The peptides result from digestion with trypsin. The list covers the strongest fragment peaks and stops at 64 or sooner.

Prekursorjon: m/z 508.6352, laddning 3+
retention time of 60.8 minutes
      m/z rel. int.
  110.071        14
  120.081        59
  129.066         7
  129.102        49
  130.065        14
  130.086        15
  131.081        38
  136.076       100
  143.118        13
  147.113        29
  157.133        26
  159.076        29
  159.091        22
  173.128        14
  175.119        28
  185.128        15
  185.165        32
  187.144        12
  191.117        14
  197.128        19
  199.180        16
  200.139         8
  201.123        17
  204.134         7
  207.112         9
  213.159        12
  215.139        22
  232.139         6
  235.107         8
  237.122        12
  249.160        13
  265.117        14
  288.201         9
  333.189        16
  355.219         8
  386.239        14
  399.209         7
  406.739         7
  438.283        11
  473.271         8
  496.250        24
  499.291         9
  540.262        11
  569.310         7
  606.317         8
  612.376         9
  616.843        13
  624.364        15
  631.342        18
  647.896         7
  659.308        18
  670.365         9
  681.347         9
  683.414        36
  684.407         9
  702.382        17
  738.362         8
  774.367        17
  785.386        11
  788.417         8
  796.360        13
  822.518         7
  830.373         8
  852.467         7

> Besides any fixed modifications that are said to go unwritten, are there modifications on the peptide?
None to report.

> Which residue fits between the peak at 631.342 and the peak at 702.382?
The distance between the peaks is 71.040, which fits the residue mass of alanine (A), 71.037.

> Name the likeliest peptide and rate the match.
SAAIRIPLAGTSPAAK, probability 99%

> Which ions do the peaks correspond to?
147.113 y1+; 386.239 y4+; 473.271 y5+; 631.342 y7+; 702.382 y8+; 647.896 y13++; 683.414 y14++; 159.076 b2+; 499.291 b5+; 612.376 b6+; 355.219 b7++; 822.518 b8+; 129.102 y1-H2O+; 130.086 y1-NH3+; 200.139 y2-H2O+; 201.123 y2-NH3+; 438.283 b9-H2O++; 131.081 a2+

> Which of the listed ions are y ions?
y1, y4, y5, y7, y8, y13 and y14.

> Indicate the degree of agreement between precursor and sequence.
The error is +0.4 ppm relative to the theoretical m/z of 508.6350.

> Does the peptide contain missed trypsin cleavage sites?
1, namely after R5.